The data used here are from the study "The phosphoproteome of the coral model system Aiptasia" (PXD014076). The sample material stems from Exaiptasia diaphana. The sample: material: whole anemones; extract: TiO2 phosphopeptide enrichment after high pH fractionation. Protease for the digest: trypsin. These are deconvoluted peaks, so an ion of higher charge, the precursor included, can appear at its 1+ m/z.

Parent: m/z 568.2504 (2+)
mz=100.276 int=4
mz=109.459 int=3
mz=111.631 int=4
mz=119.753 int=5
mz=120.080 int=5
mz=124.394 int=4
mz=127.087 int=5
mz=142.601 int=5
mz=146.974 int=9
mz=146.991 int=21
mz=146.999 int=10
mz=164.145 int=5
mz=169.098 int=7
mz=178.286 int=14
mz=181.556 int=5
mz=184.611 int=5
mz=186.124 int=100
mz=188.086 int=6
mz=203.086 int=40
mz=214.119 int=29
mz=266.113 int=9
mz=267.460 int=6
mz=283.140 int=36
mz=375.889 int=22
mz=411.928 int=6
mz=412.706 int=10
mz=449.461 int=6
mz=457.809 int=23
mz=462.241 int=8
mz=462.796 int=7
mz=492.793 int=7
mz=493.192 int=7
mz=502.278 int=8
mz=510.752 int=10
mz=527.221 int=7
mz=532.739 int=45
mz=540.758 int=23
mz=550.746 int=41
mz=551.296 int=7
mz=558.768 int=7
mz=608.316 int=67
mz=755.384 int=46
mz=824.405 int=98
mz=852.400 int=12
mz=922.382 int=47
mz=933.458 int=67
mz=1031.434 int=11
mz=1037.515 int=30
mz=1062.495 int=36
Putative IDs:
  NVS[+79.9663]FGTFQR, 0.99
Modified residues: phosphorylation on S3; Matched intensity: 46%; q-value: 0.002; Protein: Phospholipid/glycerol acyltransferase domain-containing protein (A0A913X8Z4); Organism: Exaiptasia diaphana; Neutral mass: 1134.486 Da; Order taken from the database: N1-V2, T6-R9
Marked peaks: y4 = 551.296, y5 = 608.316, y6 = 755.384, y7 = 922.382, b2 = 214.119, y7-H3PO4 = 824.405, y7-H3PO4 2+ = 412.706, y8-H3PO4 2+ = 462.241, b3-H3PO4 = 283.140, a2 = 186.124, imm F = 120.080